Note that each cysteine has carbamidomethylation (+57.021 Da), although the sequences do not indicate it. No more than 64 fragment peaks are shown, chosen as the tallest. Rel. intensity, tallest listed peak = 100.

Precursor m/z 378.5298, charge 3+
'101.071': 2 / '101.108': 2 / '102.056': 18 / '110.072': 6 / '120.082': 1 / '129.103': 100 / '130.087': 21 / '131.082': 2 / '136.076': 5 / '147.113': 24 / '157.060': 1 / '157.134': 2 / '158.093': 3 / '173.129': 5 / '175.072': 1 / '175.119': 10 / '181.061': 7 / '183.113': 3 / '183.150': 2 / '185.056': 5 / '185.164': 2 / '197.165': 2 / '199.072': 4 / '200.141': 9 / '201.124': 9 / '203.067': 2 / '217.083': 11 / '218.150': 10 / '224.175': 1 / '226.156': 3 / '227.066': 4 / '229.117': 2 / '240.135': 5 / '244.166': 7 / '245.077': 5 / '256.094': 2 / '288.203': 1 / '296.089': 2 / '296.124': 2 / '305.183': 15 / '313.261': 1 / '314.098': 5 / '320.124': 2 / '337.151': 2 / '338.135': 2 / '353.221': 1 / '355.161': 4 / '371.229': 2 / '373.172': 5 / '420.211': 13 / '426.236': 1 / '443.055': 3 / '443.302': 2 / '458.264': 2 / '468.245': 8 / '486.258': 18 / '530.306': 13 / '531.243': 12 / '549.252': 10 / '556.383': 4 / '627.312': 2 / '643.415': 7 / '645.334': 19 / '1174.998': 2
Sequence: DEKIVEDSAK [almost certain]
Elemental formula: C47H80N12O20; Mass error: +5.6 ppm; Cleavages seen: 8 of 9; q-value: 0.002; Neutral mass: 1132.568 Da; Order not shown by the fragments: D1-E2
Fragment matches:
'101.071': 2 "?" / '101.108': 2 "imm(K)" / '102.056': 18 "imm(E)" / '110.072': 6 "?" / '120.082': 1 "?" / '129.103': 100 "y1-H2O" / '130.087': 21 "y1-NH3" / '131.082': 2 "?" / '136.076': 5 "?" / '147.113': 24 "y1" / '157.060': 1 "?" / '157.134': 2 "?" / '158.093': 3 "?" / '173.129': 5 "?" / '175.072': 1 "?" / '175.119': 10 "?" / '181.061': 7 "?" / '183.113': 3 "?" / '183.150': 2 "?" / '185.056': 5 "?" / '185.164': 2 "?" / '197.165': 2 "?" / '199.072': 4 "?" / '200.141': 9 "y2-H2O" / '201.124': 9 "y2-NH3" / '203.067': 2 "?" / '217.083': 11 "a2" / '218.150': 10 "y2" / '224.175': 1 "?" / '226.156': 3 "?" / '227.066': 4 "b2-H2O" / '229.117': 2 "?" / '240.135': 5 "?" / '244.166': 7 "?" / '245.077': 5 "b2" / '256.094': 2 "?" / '288.203': 1 "?" / '296.089': 2 "?" / '296.124': 2 "?" / '305.183': 15 "y3" / '313.261': 1 "?" / '314.098': 5 "?" / '320.124': 2 "?" / '337.151': 2 "?" / '338.135': 2 "?" / '353.221': 1 "EKI-H2O internal" / '355.161': 4 "b3-H2O" / '371.229': 2 "EKI internal" / '373.172': 5 "b3" / '420.211': 13 "y4" / '426.236': 1 "?" / '443.055': 3 "?" / '443.302': 2 "?" / '458.264': 2 "a4" / '468.245': 8 "b4-H2O" / '486.258': 18 "b4" / '530.306': 13 "?" / '531.243': 12 "y5-H2O" / '549.252': 10 "y5" / '556.383': 4 "?" / '627.312': 2 "?" / '643.415': 7 "?" / '645.334': 19 "?" / '1174.998': 2 "?"

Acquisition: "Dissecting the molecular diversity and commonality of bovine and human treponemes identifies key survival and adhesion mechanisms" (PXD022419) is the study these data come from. Conditions of this sample: material: cell pellet. Digest: trypsin. MS used: Q Exactive.